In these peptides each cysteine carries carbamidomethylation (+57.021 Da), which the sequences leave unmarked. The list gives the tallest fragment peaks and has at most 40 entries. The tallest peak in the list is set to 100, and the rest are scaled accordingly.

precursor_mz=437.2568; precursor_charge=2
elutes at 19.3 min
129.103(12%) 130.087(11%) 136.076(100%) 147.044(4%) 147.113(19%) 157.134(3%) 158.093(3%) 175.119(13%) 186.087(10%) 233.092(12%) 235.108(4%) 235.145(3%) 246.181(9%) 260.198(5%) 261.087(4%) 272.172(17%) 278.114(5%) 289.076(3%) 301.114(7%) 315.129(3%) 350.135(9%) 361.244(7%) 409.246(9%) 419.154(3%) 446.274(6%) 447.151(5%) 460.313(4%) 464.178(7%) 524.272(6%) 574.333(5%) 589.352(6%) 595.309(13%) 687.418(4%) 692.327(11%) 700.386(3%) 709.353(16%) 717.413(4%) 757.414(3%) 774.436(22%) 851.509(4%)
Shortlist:
  VGQEVTLK	confident
Modified residues: none | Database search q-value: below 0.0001 | Neutral mass: 872.499 Da
Fragment matches: y1 at 147.113 | y2 at 260.198 | y3 at 361.244 | y4 at 460.313 | y5 at 589.352 | y6 at 717.413 | y7 at 774.436 | y1-NH3 at 130.087 | y6-NH3 at 700.386 | y7-NH3 at 757.414 | a2 at 129.103 | int. GQE at 315.129
Looks chimeric with: YNADYVK [z=2] - y2 at 246.181 | b2 at 278.114 | y3 at 409.246 | b4 at 464.178 | y4 at 524.272 | y5 at 595.309 | y6 at 709.353

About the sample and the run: Origin (species): Moorella thermoacetica ATCC 39073. Experimental condition: strain: ATCC 39073. The enzyme used for digestion was trypsin. Instrument: Orbitrap Fusion Lumos; fragmentation: HCD.